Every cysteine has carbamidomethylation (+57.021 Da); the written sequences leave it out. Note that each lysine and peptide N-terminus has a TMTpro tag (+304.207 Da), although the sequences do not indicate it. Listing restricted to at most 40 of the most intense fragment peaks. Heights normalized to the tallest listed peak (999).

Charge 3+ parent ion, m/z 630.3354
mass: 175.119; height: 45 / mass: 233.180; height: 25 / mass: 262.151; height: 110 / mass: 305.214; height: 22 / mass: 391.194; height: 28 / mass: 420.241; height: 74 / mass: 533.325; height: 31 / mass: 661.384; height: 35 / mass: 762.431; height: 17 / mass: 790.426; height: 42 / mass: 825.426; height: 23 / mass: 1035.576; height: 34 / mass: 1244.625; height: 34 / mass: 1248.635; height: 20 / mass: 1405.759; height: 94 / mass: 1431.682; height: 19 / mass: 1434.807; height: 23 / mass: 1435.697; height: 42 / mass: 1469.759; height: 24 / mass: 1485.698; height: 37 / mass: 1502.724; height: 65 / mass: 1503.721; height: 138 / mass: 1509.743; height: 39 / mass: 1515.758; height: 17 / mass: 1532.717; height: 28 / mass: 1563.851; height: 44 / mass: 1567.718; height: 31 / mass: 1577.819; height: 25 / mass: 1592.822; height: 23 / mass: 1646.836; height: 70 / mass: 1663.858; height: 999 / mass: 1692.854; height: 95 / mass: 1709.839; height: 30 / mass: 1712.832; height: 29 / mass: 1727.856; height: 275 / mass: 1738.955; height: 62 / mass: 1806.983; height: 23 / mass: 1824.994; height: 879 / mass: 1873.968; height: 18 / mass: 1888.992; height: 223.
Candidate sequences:
1. DLQEM[Oxidation]KEESR (prob. 90%)
Mods: oxidation on M5 | Molecular formula: C66[13C]14H135N17[15N]4O28S | Intensity explained: 22% | Bonds covered: 7 of 9 | From protein: Solute carrier family 2, facilitated glucose transporter member 1 (SLC2A1, A0A9F2R9L3) | Location: 253-262 | Species: Python bivittatus | Neutral mass: 1887.984 Da | Residues whose order the peaks leave open: M5-E7
Assignments: {"y1": 175.119, "y2": 262.151, "whole tag": 305.214, "y3": 391.194, "b1": 420.241, "b2": 533.325, "b3": 661.384, "a4": 762.431, "b4": 790.426, "y6-CH4SO": 1035.576, "y9-CH4SO": 1405.759, "b7-CH4SO": 1434.807, "y9": 1469.759, "b8-CH4SO": 1563.851, "parent": 1888.992}

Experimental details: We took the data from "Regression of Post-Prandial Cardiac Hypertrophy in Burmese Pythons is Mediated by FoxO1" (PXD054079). Species: Python bivittatus. Experimental condition: material: heart ventricle tissue; mixed: pooled feeding timepoints (TMT multiplex). Protease used: trypsin. Which instrument? Q Exactive HF-X. Where isotope peaks gave a fragment's charge, it was converted to its singly charged m/z.